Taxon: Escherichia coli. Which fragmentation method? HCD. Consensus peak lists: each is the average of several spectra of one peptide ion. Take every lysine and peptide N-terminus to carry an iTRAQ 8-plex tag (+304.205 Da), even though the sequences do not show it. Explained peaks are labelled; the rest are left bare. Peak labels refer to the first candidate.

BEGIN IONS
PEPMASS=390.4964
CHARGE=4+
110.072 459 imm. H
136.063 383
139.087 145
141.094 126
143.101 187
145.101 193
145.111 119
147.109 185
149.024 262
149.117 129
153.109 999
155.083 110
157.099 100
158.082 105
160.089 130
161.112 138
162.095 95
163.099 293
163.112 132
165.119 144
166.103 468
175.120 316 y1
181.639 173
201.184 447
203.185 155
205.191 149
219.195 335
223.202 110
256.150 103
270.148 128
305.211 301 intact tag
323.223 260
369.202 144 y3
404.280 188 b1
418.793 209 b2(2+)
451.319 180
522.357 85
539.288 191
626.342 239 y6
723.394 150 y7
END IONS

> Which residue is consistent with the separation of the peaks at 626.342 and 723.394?
A difference of 97.052 is observed; it matches proline (P), residue mass 97.053.

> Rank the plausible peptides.
VKPGSLGHR
Assignment confidence: high, 99%

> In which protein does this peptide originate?
Phosphopentomutase (deoB, P0A6K6), residues 373 to 381.